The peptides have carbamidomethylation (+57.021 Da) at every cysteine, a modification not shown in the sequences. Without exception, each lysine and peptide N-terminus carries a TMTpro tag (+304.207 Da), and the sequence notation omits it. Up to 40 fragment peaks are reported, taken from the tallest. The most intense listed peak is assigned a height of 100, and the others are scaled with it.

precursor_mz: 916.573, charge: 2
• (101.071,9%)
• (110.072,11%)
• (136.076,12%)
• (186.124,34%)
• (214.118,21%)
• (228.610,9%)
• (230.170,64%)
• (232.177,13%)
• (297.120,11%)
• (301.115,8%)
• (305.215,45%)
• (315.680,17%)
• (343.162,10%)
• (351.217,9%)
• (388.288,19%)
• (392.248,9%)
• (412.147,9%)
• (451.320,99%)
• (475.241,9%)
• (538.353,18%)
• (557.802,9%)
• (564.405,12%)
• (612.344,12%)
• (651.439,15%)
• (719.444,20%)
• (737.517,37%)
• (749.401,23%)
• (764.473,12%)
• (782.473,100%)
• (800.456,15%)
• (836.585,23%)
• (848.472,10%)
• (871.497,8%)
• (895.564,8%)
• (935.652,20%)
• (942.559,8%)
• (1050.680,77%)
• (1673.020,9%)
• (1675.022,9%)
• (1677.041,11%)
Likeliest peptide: KVVDPFSK, probability 0.99
Molecular formula: C67[13C]21H145N13[15N]6O21
Calculated mass: 1831.1389 Da
Share of listed intensity explained: 48%
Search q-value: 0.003
Organism: Homo sapiens
Residues whose order the peaks leave open: P5-F6
Ions assigned:
782.473,y4
451.320,y1
1050.680,b4
305.215,cleaved tag
737.517,b1
836.585,b2
935.652,b3
538.353,y2

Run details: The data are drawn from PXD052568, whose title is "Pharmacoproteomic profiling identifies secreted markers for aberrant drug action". The biological material was derived from Homo sapiens. Conditions of this sample: strain: HepaRG. Proteins were cut into peptides with trypsin.